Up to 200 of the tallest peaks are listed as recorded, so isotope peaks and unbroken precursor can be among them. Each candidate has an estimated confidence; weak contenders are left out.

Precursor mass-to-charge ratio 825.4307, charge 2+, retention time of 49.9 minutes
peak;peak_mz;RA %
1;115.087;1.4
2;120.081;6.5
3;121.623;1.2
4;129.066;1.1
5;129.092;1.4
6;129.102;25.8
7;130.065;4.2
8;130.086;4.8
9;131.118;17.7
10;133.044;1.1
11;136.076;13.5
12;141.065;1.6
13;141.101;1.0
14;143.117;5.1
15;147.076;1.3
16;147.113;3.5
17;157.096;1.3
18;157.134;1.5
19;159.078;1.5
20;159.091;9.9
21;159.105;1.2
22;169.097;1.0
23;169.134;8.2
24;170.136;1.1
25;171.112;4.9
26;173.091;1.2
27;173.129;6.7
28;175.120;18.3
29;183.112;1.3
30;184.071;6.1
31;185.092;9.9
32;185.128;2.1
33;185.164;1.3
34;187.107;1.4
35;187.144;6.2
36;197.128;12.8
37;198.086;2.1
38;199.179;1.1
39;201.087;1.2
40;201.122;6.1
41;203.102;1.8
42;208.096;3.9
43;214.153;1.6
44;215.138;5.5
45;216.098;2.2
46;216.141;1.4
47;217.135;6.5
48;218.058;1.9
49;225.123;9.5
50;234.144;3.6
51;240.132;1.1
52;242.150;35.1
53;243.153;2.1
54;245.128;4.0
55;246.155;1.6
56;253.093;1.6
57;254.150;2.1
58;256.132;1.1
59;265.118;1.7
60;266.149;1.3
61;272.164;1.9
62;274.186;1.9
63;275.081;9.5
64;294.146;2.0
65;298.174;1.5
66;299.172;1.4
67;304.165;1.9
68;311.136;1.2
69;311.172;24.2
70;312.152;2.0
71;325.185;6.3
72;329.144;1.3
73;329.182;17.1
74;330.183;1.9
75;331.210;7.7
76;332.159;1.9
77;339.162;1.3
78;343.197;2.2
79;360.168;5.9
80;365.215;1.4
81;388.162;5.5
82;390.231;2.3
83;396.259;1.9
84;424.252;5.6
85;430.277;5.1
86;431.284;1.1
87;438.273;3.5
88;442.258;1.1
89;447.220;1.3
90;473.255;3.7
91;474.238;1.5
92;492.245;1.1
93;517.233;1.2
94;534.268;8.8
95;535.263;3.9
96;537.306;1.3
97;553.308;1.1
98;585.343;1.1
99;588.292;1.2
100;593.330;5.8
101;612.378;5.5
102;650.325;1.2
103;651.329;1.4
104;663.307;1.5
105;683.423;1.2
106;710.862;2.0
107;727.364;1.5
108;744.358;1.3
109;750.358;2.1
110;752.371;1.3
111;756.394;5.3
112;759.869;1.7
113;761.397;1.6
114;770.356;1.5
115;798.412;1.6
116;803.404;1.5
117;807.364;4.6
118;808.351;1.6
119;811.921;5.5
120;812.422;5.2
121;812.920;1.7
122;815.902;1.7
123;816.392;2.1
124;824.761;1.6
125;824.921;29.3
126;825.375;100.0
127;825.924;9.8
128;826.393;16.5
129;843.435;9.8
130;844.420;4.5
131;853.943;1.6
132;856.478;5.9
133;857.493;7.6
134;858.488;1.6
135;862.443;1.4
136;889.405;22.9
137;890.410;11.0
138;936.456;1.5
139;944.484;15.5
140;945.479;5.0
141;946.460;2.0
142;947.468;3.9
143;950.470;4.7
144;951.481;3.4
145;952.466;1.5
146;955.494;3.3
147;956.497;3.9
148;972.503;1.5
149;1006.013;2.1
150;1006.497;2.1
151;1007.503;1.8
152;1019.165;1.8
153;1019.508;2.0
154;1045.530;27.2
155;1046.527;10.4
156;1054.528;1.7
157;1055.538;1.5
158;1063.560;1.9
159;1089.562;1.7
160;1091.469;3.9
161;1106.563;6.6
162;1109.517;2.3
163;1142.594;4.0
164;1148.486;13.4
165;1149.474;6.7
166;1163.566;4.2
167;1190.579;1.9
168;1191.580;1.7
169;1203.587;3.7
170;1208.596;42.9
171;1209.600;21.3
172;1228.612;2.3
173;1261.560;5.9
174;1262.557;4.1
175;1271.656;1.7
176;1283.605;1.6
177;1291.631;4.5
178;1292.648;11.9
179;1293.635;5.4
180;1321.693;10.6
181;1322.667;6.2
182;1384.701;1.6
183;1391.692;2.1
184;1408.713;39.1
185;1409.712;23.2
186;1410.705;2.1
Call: LQSIYTTSYYVGRV, very strong, 99%
Formula: C76H116N18O23
Theoretical neutral mass: 1648.8461 Da
Share of listed intensity explained: 32%
Bonds covered: 10 of 13
Protein's organism: Frankia alni
Precursor neutral mass: 1648.847 Da
Interpreted peaks: 274.186 [y2], 331.210 [y3], 430.277 [y4], 756.394 [y6], 843.435 [y7], 944.484 [y8], 1045.530 [y9], 1208.596 [y10], 1321.693 [y11], 1408.713 [y12], 242.150 [b2], 329.182 [b3], 1190.579 [y10-H2O], 1391.692 [y12-NH3], 225.123 [b2-NH3], 311.172 [b3-H2O], 312.152 [b3-NH3], 424.252 [b4-H2O], 214.153 [a2], 492.245 [int(QSIY)], 136.076 [imm(Y)], 243.153 [b2 13C], 330.183 [b3 13C], 431.284 [y4 13C], 1046.527 [y9 13C], 1191.580 [y10-H2O 13C], 1209.600 [y10 13C], 1409.712 [y12 13C], 1410.705 [y12 13C2]
Looks chimeric with: AEIYLHAGGQYEWDSAAPVAVAR (3+), giving 175.120 [y1], 201.087 [b2], 246.155 [y2], 612.378 [y6], 683.423 [y7], 798.412 [b7], 1142.594 [y11], 1203.587 [b11]

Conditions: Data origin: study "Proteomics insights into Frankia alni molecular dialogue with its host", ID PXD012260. The sample was taken from Frankia alni ACN14a. Proteolysis was carried out with trypsin. Instrument | Q Exactive.